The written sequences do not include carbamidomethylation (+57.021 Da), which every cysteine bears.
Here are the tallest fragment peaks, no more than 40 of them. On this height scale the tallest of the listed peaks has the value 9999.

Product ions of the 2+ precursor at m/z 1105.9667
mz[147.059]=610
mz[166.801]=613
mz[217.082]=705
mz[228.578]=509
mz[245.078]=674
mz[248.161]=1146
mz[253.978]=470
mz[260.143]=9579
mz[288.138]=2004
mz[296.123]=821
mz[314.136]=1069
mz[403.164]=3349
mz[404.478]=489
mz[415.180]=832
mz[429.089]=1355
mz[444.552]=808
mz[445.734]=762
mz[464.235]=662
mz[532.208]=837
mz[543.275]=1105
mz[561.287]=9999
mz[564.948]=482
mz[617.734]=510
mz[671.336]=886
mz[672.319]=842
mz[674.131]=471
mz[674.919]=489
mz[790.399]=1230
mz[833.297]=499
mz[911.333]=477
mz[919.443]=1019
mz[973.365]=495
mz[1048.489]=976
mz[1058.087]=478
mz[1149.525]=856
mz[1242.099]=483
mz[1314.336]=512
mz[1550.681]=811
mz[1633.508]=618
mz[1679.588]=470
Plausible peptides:
* [Carbamyl]-MLDEEGDTQTEETQPSETK (99%)
Modified residues: carbamylation on the N-terminus | Precursor mass error: +0.9 ppm | Share of listed intensity explained: 79% | Order not fixed by the main ion series: M1-L2, G6-D7, T8-Q9, T13-Q14, S16-E17, T18-K19
Peaks accounted for: 147.059 (a1) | 217.082 (internal-DT) | 245.078 (internal-DE) | 248.161 (y2) | 260.143 (a2) | 288.138 (b2) | 296.123 (internal-PSE-18) | 314.136 (internal-PSE) | 403.164 (b3) | 415.180 (internal-PSET) | 464.235 (y4) | 532.208 (b4) | 543.275 (y5-18) | 561.287 (y5) | 671.336 (y6-18) | 672.319 (y6-17) | 790.399 (y7) | 833.297 (b7) | 919.443 (y8) | 1048.489 (y9) | 1149.525 (y10) | 1550.681 (y14)

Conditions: The sample comes from Homo sapiens. Sample details: clinical group: histologically normal; time: adult; material: adrenal gland; extract: basic reversed-phase peptide fractionation; method: basic reversed-phase fractionation, LTQ Orbitrap Velos; fraction: 23. Peptide fragmentation: HCD.